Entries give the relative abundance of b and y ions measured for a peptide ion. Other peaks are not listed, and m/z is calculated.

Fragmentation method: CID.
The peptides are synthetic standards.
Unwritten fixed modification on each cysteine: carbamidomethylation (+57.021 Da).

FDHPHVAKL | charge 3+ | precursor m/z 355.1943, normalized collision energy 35
132.10; 36 y1 / 200.58; 4 b3^2+ / 215.65; 7 y4^2+ /
263.10; 39 b2 / 284.18; 7 y5^2+ / 317.64; 36 b5^2+ /
331.23; 14 y3 / 332.71; 86 y6^2+ / 367.17; 7 b6^2+ /
400.16; 29 b3 / 401.24; 100 y7^2+ / 430.30; 21 y4 /
458.75; 86 y8^2+ / 466.74; 82 b8^2+ / 567.36; 7 y5 /
634.27; 4 b5 / 664.41; 11 y6

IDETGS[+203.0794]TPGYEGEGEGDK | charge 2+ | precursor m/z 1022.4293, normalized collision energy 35
319.16; 2 y3 / 459.21; 2 b4 / 505.23; 5 y5 /
516.23; 2 b5 / 634.27; 1 y6 / 691.29; 11 y7 /
820.33; 10 y8 / 983.40; 2 y9 / 1040.42; 3 y10 /
1137.47; 100 y11 / 1238.52; 16 y12 / 1585.65; 1 y14

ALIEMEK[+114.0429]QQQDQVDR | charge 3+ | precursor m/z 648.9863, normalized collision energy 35
185.13; 2 b2 / 290.15; 6 y2 / 298.21; 10 b3 /
316.65; 1 y5^2+ / 380.68; 2 y6^2+ / 389.21; 8 y3 /
427.26; 11 b4 / 444.71; 13 y7^2+ / 465.24; 2 b7^2+ /
508.74; 17 y8^2+ / 517.27; 12 y4 / 529.27; 4 b8^2+ /
558.30; 18 b5 / 593.30; 9 b9^2+ / 629.81; 23 y9^2+ /
632.30; 35 y5 / 657.33; 5 b10^2+ / 687.34; 11 b6 /
694.33; 24 y10^2+ / 714.84; 7 b11^2+ / 759.85; 49 y11^2+ /
760.36; 58 y6 / 778.87; 4 b12^2+ / 824.37; 84 y12^2+ /
828.41; 6 b13^2+ / 880.92; 100 y13^2+ / 885.92; 4 b14^2+ /
888.42; 7 y7 / 929.48; 12 b7 / 937.46; 3 y14^2+ /
1016.48; 4 y8 / 1057.53; 7 b8 / 1185.59; 2 b9